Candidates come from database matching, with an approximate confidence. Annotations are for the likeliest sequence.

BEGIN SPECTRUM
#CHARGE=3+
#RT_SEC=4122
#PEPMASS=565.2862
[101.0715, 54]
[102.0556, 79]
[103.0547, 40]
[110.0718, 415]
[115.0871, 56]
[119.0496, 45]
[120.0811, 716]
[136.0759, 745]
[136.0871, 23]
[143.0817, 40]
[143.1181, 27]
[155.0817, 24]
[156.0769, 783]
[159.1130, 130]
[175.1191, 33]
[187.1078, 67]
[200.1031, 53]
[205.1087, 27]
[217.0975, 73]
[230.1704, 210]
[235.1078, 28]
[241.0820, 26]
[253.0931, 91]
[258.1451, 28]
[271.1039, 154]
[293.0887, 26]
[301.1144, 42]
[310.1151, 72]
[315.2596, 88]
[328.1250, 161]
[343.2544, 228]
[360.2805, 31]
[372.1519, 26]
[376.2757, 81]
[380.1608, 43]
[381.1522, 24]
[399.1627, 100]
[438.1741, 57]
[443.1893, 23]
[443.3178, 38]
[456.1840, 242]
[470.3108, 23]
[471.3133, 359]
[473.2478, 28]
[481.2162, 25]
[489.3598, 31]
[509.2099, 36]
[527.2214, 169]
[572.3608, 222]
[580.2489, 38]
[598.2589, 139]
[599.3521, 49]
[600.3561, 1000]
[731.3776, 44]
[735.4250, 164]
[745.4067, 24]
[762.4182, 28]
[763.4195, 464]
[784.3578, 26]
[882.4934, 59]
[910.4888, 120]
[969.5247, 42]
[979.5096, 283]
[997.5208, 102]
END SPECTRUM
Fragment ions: 101.0715 (Q immonium); 102.0556 (E immonium); 110.0718 (H immonium); 115.0871 (int. AA-CO); 120.0811 (F immonium); 136.0759 (Y immonium); 143.0817 (int. AA); 156.0769 (y1); 159.1130 (int. SV-CO); 187.1078 (int. SV); 200.1031 (int. AAG); 217.0975 (int. FS-H2O); 230.1704 (cleaved tag); 235.1078 (int. FS); 253.0931 (y2-H2O); 258.1451 (int. SVA); 271.1039 (y2); 301.1144 (int. GAGD); 310.1151 (y3-H2O); 315.2596 (a1); 328.1250 (y3); 343.2544 (b1); 381.1522 (y4-H2O); 399.1627 (y4); 438.1741 (y5-H2O); 443.3178 (a2); 456.1840 (y5); 471.3133 (b2); 509.2099 (y6-H2O); 527.2214 (y6); 572.3608 (a3); 580.2489 (y7-H2O); 598.2589 (y7); 600.3561 (b3); 735.4250 (a4); 745.4067 (b4-H2O); 763.4195 (b4); 784.3578 (y9); 882.4934 (a5); 910.4888 (b5); 969.5247 (a6); 979.5096 (b6-H2O); 997.5208 (b6)
ID: [TMT6plex]-LQEYFSVAAGAGDH (very high)
Modifications: a TMT 6/10/11-plex tag on the N-terminus; Theoretical neutral mass: 1692.8310 Da; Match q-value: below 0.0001; Precursor neutral mass: 1692.837 Da; Residues whose order the peaks leave open: none

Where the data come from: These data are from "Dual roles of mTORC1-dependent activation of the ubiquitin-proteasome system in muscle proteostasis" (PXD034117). Organism(s): Mus musculus. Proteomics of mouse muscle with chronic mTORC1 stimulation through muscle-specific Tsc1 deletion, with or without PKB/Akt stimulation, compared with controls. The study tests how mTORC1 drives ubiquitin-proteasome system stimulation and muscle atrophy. Conditions of this sample: material: skeletal muscle. Protease: trypsin. Note that the instrument was Q Exactive HF.